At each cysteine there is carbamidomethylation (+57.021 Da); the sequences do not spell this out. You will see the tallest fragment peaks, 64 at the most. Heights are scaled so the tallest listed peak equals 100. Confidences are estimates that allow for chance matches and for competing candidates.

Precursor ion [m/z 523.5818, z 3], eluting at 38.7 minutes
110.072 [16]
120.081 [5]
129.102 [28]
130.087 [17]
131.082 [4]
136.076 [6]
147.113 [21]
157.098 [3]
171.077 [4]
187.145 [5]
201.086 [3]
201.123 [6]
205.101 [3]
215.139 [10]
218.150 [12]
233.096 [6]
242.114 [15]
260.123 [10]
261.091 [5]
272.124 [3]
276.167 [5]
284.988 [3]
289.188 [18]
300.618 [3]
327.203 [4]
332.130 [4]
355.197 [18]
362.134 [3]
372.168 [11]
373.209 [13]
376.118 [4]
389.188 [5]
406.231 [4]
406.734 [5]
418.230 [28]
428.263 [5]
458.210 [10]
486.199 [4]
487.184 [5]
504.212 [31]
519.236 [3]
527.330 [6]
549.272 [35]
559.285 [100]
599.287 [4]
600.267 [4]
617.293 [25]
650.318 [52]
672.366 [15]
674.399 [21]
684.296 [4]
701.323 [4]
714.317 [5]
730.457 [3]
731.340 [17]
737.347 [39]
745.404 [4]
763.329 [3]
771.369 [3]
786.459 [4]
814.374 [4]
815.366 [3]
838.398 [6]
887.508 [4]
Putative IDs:
1. KMEDLNTSTMEAAK (prob. 99%)
Modifications: none | Calculated monoisotopic mass: 1567.7222 Da | Bonds covered: 11 of 13 | Protein: Large ribosomal subunit protein uL11 (rplK, P66052) | Position in protein: 112-125 | Taxon: Helicobacter pylori
What each peak is: y1 = 147.11; y2 = 218.15; y3 = 289.19; y4 = 418.23; y5 = 549.27; y6 = 650.32; y7 = 737.35; y8 = 838.40; b3 = 389.19; b4 = 504.21; b5 = 617.29; b6 = 731.34; y1-H2O = 129.10; y1-NH3 = 130.09; y2-NH3 = 201.12; b4-H2O = 486.20; b4-NH3 = 487.18; b5-H2O = 599.29; b5-NH3 = 600.27; b6-NH3 = 714.32; b7-H2O = 814.37; b7-NH3 = 815.37; internal-EA = 201.09; internal-TM-CO = 205.10; internal-TM = 233.10; internal-ME = 261.09; internal-EAA = 272.12; internal-MEA = 332.13; internal-MED = 376.12

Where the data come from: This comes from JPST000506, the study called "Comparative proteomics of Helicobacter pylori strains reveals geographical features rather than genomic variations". Sample conditions: organism: Helicobacter pylori. The proteins had been digested by trypsin.